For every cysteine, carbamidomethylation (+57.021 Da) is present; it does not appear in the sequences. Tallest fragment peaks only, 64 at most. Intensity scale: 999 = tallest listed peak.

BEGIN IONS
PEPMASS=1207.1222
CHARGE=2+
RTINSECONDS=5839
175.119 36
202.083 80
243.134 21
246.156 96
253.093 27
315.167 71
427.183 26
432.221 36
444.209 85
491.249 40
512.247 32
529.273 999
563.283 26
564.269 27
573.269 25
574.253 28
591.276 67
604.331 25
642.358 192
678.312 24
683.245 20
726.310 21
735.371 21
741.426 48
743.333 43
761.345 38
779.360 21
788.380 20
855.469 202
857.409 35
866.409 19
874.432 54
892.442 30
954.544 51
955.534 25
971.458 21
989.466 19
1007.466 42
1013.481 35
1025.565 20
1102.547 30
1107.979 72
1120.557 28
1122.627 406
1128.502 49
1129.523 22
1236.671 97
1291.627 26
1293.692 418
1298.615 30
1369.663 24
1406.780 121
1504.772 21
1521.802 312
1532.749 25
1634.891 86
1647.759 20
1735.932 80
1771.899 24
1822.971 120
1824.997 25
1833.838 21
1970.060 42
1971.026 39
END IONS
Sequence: SNLEFSTIDIGNPAVNVIPGEAR (prob. 99%)
Formula: C105H169N29O36 | Bond coverage: 20 of 22 | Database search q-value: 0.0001 | Observed mass: 2412.230 Da
Fragment annotation:
| m/z | ion |
|---|---|
| 529.273 | y5 |
| 1293.692 | y13 |
| 1122.627 | y11 |
| 1521.802 | y15 |
| 855.469 | y8 |
| 642.358 | y6 |
| 1406.780 | y14 |
| 1822.971 | y18 |
| 1236.671 | y12 |
| 246.156 | y2 |
| 1634.891 | y16 |
| 444.209 | b4 |
| 1735.932 | y17 |
| 202.083 | b2 |
| 315.167 | b3 |
| 591.276 | b5 |
| 874.432 | b8-H2O |
| 954.544 | y9 |
| 741.426 | y7 |
| 1007.466 | b9 |
| 761.345 | b7-H2O |
| 175.119 | y1 |
| 432.221 | y4 |
| 512.247 | y5-NH3 |
| 1102.547 | b10-H2O |
| 892.442 | b8 |
| 1120.557 | b10 |
| 574.253 | b5-NH3 |
| 563.283 | a5 |
| 1291.627 | b12 |
| 427.183 | b4-NH3 |
| 573.269 | b5-H2O |
| 678.312 | b6 |
| 1771.899 | b17 |
| 1504.772 | y15-NH3 |
| 779.360 | b7 |
| 243.134 | internal LE |
| 1025.565 | y10 |
| 989.466 | b9-H2O |
Probable co-eluting peptide: TPHDEWDYAGINFMMLSEQK (2+), giving y4 491.249, y5 604.331, y6 735.371, y7 866.409, y8 1013.481

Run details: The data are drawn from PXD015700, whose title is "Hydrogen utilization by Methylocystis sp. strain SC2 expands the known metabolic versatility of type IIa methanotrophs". The sample originates from Methylocystis hydrogenophila. Cell pellets lysed by sonication in 2% sodium deoxycholate with TCEP at 95 °C, alkylated with iodoacetamide, digested with LysC and trypsin, SDC removed with TFA, C18 desalted; label-free LC-MS/MS on Q Exactive. The protease here was trypsin. The spectra were recorded on Q Exactive.